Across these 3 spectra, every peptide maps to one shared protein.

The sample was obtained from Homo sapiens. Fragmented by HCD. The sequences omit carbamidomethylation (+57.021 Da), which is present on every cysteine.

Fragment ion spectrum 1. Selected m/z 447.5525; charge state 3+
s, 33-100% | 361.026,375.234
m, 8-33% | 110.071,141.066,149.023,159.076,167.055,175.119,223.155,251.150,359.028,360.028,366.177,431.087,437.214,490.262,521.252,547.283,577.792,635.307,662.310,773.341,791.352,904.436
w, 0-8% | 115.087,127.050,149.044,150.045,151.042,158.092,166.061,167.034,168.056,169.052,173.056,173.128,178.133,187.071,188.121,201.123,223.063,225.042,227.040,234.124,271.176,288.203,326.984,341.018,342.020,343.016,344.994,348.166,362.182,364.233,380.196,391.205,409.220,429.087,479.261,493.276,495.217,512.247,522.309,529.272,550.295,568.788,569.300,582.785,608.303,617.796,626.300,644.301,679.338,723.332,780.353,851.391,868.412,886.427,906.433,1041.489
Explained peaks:
375.23: y3
904.44: y8
251.15: int(LH)
521.25: y9++
791.35: y7
547.28: y5
366.18: int(DLH)
662.31: y6
635.31: y11++
110.07: imm H
490.26: y4
175.12: y1
223.16: int(LH-CO)
437.21: b4
159.08: a2
577.79: y10++
773.34: y7-H2O
512.25: y9-H2O++
886.43: y8-H2O
187.07: b2
288.20: y2
364.23: int(LHI)
626.30: y11-H2O++
550.30: b5
479.26: int(DLHI)
409.22: a4
679.34: b6
201.12: int(SI)
173.06: int(DG)
495.22: int(HIED)
644.30: y6-H2O
568.79: y10-H2O++
529.27: y5-H2O
173.13: int(SI-CO)
493.28: int(LHIE)
1041.49: y9
851.39: b8
158.09: y1-NH3
188.12: y3++
271.18: y2-NH3
Candidate: ADLHIEDGDSIR, firm

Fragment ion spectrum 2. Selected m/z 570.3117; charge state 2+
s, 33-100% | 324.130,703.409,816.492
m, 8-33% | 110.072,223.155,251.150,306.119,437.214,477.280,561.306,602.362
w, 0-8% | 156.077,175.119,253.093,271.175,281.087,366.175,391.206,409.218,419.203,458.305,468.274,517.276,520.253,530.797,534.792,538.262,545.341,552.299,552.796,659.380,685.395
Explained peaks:
703.41: y7
324.13: b3
816.49: y8
477.28: y9++
602.36: y6
306.12: b3-H2O
561.31: prec-H2O++
110.07: imm H
437.21: b4
223.16: int(HI-CO)
251.15: int(HI)
175.12: y1
409.22: a4
534.79: y10++
545.34: y5
253.09: int(DH)
538.26: b5
468.27: y9-H2O++
419.20: b4-H2O
520.25: b5-H2O
458.31: y4
685.40: y7-H2O
366.18: int(DHI)
271.18: y2-NH3
Candidate: ADHITGSGLLR, firm

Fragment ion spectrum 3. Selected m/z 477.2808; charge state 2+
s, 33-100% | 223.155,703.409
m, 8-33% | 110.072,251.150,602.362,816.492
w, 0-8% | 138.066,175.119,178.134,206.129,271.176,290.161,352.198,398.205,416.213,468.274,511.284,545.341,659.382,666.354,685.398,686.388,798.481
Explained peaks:
703.41: y7
223.16: a2
251.15: b2
816.49: y8
110.07: imm H
602.36: y6
175.12: y1
468.27: prec-H2O++
685.40: y7-H2O
686.39: y7-NH3
666.35: b7
545.34: y5
271.18: y2-NH3
352.20: b3
798.48: y8-H2O
Candidate: HITGSGLLR, firm

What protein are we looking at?
Persulfide dioxygenase ETHE1, mitochondrial (ETHE1, O95571).

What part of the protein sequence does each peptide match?
ADHITGSGLLR (82-92), HITGSGLLR (84-92), ADLHIEDGDSIR (110-121).

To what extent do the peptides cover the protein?
The protein has 254 residues and they cover 23 of them (9%).